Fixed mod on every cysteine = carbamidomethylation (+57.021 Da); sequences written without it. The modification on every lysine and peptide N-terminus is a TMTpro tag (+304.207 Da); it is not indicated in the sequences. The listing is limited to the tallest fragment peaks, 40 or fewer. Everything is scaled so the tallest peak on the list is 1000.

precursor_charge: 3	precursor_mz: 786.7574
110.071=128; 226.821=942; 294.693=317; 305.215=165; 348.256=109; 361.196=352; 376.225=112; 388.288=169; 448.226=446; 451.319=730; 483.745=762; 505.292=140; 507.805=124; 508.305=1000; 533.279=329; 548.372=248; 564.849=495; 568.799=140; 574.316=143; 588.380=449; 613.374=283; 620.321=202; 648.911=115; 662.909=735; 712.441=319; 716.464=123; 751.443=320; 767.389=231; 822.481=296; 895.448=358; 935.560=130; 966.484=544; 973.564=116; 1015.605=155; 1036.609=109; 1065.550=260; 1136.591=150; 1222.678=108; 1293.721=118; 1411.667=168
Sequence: AES(fo)FQAVADATLAYHK
Assignment confidence: good
Could also be: -
Elemental formula: C94[13C]14H166N22[15N]4O32
Monoisotopic mass: 2357.2513 Da
Cleavages seen: 13 of 15
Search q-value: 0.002
Precursor neutral mass: 2357.250 Da
Residues whose order the peaks leave open: A1-E2, D9-A10
Fragment matches:
- imm H, 110.07
- y2(2+), 294.69
- tag ion, 305.22
- a1, 348.26
- y3(2+), 376.23
- y1, 451.32
- b2, 505.29
- y2, 588.38
- b3, 620.32
- y3, 751.44
- b4, 767.39
- y4, 822.48
- b5, 895.45
- y5, 935.56
- b6, 966.48
- y6, 1036.61
- b7, 1065.55
- b8, 1136.59
- y8, 1222.68
- y9, 1293.72

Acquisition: Protease for the digest: trypsin. Recorded on Orbitrap Fusion Lumos.